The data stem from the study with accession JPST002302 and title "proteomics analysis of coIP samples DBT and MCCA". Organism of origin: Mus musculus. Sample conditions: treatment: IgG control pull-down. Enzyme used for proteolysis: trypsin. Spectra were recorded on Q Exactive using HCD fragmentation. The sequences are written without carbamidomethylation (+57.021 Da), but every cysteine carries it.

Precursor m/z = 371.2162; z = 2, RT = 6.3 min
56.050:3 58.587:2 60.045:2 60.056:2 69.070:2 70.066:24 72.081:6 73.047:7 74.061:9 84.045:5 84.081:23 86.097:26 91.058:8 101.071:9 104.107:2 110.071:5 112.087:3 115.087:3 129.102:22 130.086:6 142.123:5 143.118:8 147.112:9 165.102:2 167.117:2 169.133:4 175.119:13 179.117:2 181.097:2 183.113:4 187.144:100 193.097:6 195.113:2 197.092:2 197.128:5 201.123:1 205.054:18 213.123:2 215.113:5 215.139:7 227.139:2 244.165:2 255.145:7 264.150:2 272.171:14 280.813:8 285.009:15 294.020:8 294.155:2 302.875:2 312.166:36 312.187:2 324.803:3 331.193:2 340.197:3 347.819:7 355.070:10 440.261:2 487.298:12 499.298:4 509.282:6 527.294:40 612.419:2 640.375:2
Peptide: TLSPAPR (prob. 50%) or TISPAPR (prob. 50%)
These differ only by I and L, which have the same mass.
Fragment annotation, assuming the first: 175.12 -> y1; 272.17 -> y2; 440.26 -> y4; 527.29 -> y5; 264.15 -> y5^2; 640.38 -> y6; 215.14 -> b2; 255.15 -> y2-NH3; 509.28 -> y5-H2O; 197.13 -> b2-H2O; 74.06 -> a1; 187.14 -> a2; 183.11 -> LS-H2O internal; 201.12 -> LS internal; 60.05 -> imm. S; 70.07 -> imm. P; 86.10 -> imm. L/I; 112.09 -> imm. R-NH3